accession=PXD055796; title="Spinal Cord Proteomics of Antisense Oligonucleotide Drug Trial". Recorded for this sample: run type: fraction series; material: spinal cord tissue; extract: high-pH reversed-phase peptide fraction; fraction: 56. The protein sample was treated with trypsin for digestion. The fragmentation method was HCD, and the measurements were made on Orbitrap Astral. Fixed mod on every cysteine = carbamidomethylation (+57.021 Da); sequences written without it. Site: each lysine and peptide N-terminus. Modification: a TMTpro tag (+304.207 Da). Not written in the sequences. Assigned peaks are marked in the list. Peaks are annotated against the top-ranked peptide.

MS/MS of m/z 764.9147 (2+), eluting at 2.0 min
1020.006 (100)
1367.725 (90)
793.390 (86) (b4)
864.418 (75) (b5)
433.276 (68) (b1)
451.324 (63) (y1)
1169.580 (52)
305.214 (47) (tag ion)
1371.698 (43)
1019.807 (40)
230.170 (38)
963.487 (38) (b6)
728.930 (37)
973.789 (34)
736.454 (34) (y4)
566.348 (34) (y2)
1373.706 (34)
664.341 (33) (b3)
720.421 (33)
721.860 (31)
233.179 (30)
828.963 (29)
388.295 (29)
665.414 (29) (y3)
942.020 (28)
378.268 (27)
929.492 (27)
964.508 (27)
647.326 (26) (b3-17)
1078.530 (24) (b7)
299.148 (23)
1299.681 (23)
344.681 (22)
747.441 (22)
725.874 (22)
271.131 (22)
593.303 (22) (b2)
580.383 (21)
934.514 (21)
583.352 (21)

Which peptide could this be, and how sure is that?
QCAEAVDK
Confidence in the match: very high, 99%

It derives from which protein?
E3 ubiquitin-protein ligase XIAP (XIAP, P98170), residues 473 to 480.

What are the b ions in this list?
b1, b2, b3, b4, b5, b6 and b7.